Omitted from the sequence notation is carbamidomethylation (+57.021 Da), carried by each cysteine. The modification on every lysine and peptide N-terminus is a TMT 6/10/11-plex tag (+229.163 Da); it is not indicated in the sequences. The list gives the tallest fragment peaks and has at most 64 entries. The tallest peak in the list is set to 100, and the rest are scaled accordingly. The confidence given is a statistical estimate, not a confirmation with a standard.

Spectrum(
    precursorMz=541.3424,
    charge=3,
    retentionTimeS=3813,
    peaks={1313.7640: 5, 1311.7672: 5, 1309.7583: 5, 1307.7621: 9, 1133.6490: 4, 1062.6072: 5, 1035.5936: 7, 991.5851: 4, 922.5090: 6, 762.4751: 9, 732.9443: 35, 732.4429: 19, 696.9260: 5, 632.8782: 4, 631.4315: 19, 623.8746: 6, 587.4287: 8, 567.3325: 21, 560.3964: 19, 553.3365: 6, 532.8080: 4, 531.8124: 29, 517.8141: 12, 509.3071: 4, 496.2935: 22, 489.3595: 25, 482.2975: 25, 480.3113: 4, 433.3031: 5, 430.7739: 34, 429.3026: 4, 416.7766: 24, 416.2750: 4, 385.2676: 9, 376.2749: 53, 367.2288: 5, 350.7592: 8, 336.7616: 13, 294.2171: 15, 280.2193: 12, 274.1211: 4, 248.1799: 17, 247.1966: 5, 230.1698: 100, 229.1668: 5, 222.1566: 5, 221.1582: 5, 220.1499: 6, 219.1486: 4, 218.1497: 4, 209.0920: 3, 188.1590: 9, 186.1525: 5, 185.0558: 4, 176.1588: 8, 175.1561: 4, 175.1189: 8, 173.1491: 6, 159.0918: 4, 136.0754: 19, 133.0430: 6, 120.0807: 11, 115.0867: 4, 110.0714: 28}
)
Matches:
- KLCMAALK 99%
Mods: only the fixed ones; Elemental formula: C64[13C]12H135N14[15N]3O16S2; Theoretical neutral mass: 1621.0028 Da; Precursor mass error: +1.6 ppm; Stretches of unproven order: none
Labelled peaks:
- 230.17: tag ion
- 376.27: y1+
- 430.77: b3++
- 531.81: b5++
- 489.36: y2+
- 496.29: b4++
- 567.33: b6++
- 560.40: y3+
- 631.43: y4+
- 294.22: b1++
- 762.48: y5+
- 587.43: b1+
- 350.76: b2++
- 1035.59: y7+
- 922.51: y6+
- 133.04: immonium C(cam)
- 623.87: b7++
- 1062.61: b5+
- 1133.65: b6+
- 274.12: internal MAA
- 991.59: b4+

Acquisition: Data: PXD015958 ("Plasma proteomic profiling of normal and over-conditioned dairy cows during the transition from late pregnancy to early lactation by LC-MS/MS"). The analysed material came from Bos taurus. Proteolysis was carried out with trypsin. Mass spectrometer used: Q Exactive Plus.